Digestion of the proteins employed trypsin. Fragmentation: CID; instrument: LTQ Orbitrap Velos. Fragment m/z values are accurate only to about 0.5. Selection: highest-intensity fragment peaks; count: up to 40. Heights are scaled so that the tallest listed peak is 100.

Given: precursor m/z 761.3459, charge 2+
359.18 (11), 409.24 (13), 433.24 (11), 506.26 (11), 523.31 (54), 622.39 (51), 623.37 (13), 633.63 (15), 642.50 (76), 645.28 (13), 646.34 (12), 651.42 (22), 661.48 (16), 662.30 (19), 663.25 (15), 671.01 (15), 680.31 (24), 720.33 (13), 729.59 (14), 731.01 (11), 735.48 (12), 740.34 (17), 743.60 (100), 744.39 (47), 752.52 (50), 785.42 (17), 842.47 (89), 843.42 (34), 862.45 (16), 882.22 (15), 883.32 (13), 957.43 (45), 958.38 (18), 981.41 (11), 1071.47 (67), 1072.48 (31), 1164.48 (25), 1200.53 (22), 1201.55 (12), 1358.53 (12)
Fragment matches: y3 +YVK = 409.24, y4 +N = 523.31, y5 +V = 622.39, y6 +Y = 785.42, y7 +G = 842.47, y8 +D = 957.43, y9 +N = 1071.47, y10 +E = 1200.53, y11(2+) +T = 651.42, b6 = 680.31, y4-17 = 506.26, y11-18(2+) = 642.50, y12-18(2+) = 671.01, b4-18 = 433.24, b6-18 = 662.30, b7-17 = 720.33, b9-18 = 981.41, b12-17 or y12 = 1358.53, p-18(2+) = 752.52, y5+i = 623.37, y7+i = 843.42, y8+i = 958.38, y9+i = 1072.48, y10+i = 1201.55
Best hit: YGTENDGYVNYVK
Confidence: 0.99
Mods: none | Chemical formula: C68H96N16O24 | Intensity explained: 67% | Bonds covered: 9 of 12 | Observed mass: 1520.677 Da